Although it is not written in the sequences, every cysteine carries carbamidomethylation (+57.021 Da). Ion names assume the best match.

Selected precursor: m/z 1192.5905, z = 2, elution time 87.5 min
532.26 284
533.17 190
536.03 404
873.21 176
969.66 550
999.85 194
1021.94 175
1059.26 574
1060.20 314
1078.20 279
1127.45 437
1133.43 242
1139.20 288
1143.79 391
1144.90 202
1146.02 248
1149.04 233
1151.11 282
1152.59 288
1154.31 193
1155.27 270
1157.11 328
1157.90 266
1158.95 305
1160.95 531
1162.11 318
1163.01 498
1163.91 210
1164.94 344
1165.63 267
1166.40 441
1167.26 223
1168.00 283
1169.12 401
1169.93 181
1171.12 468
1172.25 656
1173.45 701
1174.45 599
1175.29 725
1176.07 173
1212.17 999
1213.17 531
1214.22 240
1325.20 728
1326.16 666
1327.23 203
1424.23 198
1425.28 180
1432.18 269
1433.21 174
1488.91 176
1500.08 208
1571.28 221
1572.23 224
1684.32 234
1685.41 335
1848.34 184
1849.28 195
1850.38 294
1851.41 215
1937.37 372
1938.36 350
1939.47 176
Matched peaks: y4 536.03, y10 1212.17, y11 1325.20, y12 1424.23, y13 1571.28, y17^2+ 969.66, b10 1059.26, b11 1172.25, b11-H2O 1154.31, b10 M+1 1060.20, y10 M+1 1213.17, y11 M+1 1326.16, y12 M+1 1425.28, y13 M+1 1572.23
Top candidate: M(ox)EGLPGVLFVLPDSYVDPEYK
Chance of being right: 0.90
Elemental formula: C111H166N22O34S
Matched intensity: 30%
Backbone bonds with an ion: 6 of 20
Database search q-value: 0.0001
Order taken from the database: M1-L4, P5-L8, P12-D17, P18-K21

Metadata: The protease here was trypsin. MS2 fragmentation method: CID. Low-resolution MS/MS; allow 0.5 m/z on fragment masses.